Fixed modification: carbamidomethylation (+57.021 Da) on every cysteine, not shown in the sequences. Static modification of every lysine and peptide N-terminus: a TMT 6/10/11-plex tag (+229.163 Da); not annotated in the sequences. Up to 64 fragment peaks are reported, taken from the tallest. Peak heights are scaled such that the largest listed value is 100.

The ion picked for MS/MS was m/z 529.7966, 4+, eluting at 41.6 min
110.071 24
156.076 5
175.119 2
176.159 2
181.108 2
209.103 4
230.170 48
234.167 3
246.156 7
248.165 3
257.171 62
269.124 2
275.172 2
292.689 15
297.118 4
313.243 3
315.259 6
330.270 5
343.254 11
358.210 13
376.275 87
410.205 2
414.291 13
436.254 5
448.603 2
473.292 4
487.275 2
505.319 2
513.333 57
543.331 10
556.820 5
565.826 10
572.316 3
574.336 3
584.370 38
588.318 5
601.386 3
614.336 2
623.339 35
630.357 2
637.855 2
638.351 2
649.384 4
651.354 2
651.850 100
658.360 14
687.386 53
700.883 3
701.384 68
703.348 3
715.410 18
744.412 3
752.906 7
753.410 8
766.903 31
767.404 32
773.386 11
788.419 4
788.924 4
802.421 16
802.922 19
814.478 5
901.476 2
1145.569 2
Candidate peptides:
  LAEDDKDGVMAHK, almost certain
Modified residues: only the fixed ones | Chemical formula: C83[13C]12H157N20[15N]3O28S | Error: -1.4 ppm | Explained intensity: 83% | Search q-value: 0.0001 | Precursor neutral mass: 2115.157 Da | Order not fixed by the main ion series: none
Interpreted peaks:
110.071 24 imm H
156.076 5 ?
175.119 2 ?
176.159 2 ?
181.108 2 int AH-CO
209.103 4 int AH
230.170 48 tag ion
234.167 3 ?
246.156 7 ?
248.165 3 ?
257.171 62 y2 2+
269.124 2 ?
275.172 2 ?
292.689 15 y3 2+
297.118 4 ?
313.243 3 ?
315.259 6 a1
330.270 5 ?
343.254 11 b1
358.210 13 y4 2+
376.275 87 y1
410.205 2 ?
414.291 13 b2
436.254 5 y6 2+
448.603 2 y8 3+
473.292 4 int DK
487.275 2 ?
505.319 2 ?
513.333 57 y2
543.331 10 b3
556.820 5 b6-H2O 2+
565.826 10 b6 2+
572.316 3 ?
574.336 3 ?
584.370 38 y3
588.318 5 int DDK
601.386 3 ?
614.336 2 b7-H2O 2+
623.339 35 b7 2+
630.357 2 ?
637.855 2 ?
638.351 2 ?
649.384 4 ?
651.354 2 ?
651.850 100 b8 2+
658.360 14 b4
687.386 53 ?
700.883 3 ?
701.384 68 b9 2+
703.348 3 int DDKD
715.410 18 y4
744.412 3 ?
752.906 7 ?
753.410 8 ?
766.903 31 b10 2+
767.404 32 b10 2+ isotope
773.386 11 b5
788.419 4 ?
788.924 4 ?
802.421 16 b11 2+
802.922 19 b11 2+ isotope
814.478 5 y5
901.476 2 ?
1145.569 2 ?

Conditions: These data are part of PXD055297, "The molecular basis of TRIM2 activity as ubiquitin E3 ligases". Species in the dataset: Homo sapiens and Mus musculus. Recorded for this sample: method: TMT isobaric labelling, high pH reversed-phase fractionation, nanoLC-MS/MS DDA; fraction: fraction 11. Cleavage enzyme: trypsin. Fragmentation used: HCD.